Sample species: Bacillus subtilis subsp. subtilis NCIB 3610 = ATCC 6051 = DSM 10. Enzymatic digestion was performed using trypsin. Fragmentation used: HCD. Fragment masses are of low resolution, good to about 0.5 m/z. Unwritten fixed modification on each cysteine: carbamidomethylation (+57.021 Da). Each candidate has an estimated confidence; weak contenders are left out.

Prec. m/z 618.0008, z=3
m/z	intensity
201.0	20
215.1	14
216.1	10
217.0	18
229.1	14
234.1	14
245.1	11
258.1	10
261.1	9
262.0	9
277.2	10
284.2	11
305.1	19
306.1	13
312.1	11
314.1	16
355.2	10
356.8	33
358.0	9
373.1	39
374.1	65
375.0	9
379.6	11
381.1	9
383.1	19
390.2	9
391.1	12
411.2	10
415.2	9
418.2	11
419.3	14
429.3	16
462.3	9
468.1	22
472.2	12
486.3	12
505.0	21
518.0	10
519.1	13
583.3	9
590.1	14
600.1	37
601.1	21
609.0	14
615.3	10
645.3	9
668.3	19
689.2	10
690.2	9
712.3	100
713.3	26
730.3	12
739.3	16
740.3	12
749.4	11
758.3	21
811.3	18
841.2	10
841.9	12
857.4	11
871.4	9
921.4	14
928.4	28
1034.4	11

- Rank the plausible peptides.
  #1 AVIASKDDQIVPFSFSK, probability 0.99

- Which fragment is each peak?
    217.0 y2-NH3+
  234.1 y2+
  284.2 b3+
  355.2 b4+
  356.8 y6++
  381.1 y3+
  468.1 y4+
  615.3 y5+
  668.3 b7-NH3+
  712.3 y6+
  713.3 y6+ iso1
  749.4 y13++
  811.3 y7+
  928.4 b9+

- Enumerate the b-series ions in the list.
  b3, b4 and b9.

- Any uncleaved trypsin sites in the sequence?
  The number of missed sites is 1: after K6.

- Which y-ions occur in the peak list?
  y2, y3, y4, y5, y6, y7 and y13.